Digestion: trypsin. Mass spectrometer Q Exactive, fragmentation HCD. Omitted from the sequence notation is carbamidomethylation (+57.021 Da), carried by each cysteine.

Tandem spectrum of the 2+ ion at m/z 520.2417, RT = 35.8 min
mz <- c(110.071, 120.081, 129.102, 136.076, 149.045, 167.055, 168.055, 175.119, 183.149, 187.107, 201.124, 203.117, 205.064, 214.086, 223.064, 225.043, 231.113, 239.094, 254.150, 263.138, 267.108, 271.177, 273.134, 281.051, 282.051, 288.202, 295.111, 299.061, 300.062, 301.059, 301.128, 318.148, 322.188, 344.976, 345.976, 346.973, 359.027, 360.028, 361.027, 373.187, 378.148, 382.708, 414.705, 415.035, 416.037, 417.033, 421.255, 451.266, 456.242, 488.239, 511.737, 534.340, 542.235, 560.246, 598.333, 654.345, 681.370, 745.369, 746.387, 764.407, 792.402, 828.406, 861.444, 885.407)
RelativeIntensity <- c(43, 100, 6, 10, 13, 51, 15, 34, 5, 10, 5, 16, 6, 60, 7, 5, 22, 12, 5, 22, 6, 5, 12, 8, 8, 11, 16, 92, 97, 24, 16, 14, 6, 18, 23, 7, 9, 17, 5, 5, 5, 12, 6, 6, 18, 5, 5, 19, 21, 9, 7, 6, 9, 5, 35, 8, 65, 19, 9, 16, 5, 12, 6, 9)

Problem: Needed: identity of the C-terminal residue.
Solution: R = arginine.

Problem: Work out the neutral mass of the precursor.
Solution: Neutral mass: 1038.469 Da; formula: (m/z − 1.00728) × 2.

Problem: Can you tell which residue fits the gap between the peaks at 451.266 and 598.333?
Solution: The two peaks differ by 147.067; this matches phenylalanine (F), residue mass 147.068.

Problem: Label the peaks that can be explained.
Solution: 175.119 y1 +R, 288.202 y2 +I, 451.266 y3 +Y, 598.333 y4 +F, 745.369 y5 +M[+15.9949], 373.187 y5^2, 295.111 b2 +FM[+15.9949], 271.177 y2-NH3, 681.370 y5-CH4SO, 828.406 y6-CH4SO, 231.113 b2-CH4SO, 378.148 b3-CH4SO, 488.239 p-CH4SO^2, 120.081 immonium F, 136.076 immonium Y

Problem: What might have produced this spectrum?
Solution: FM[+15.9949]M[+15.9949]FYIR, very high, 99%

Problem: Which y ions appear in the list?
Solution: y1, y2, y3, y4 and y5.

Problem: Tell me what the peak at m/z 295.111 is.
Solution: What appears at m/z 295.111 is b2, namely the first 2 residues (FM), charge 1+.